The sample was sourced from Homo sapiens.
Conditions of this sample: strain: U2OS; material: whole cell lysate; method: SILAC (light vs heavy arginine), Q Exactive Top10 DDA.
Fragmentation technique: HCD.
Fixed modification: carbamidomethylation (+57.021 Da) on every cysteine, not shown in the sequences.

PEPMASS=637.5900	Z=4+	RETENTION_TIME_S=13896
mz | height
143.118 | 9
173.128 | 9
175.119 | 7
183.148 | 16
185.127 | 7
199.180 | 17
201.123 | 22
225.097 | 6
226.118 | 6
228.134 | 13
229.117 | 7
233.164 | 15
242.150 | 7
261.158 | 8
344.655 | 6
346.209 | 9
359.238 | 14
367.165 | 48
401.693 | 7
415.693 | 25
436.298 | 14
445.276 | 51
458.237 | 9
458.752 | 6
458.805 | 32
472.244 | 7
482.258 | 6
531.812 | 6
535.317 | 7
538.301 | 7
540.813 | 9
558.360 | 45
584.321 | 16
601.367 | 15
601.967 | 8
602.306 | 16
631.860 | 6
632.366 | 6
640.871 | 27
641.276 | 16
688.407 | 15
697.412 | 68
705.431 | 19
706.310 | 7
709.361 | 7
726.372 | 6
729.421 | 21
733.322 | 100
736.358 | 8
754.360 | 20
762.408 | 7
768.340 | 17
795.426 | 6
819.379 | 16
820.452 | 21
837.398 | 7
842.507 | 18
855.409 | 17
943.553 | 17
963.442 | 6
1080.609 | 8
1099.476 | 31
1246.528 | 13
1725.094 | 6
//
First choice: RMQMPQGN[Deamidated]PLLLSHTLQELLAR
Estimated probability: 40%
Also possible: RMQ[Deamidated]MPQGNPLLLSHTLQELLAR (confidence 25%); RMQMPQ[Deamidated]GNPLLLSHTLQELLAR (confidence 20%); RMQMPQGNPLLLSHTLQELLAR at M+1 (confidence 5%)
Protein's organism: Homo sapiens
Precursor neutral mass: 2546.331 Da
Marked peaks, taking the likeliest candidate: 697.412 y12 2+ | 640.871 y11 2+ | 729.421 y6 | 754.360 b6-H2O | 842.507 y7 | 943.553 y8 | 584.321 y10 2+ | 601.367 y5 | 688.407 y12-H2O 2+ | 359.238 y3 | 540.813 y9 2+ | 1080.609 y9 | 175.119 y1 | 535.317 y14 3+ | 531.812 y9-H2O 2+ | 632.366 y11-NH3 2+ | 631.860 y11-H2O 2+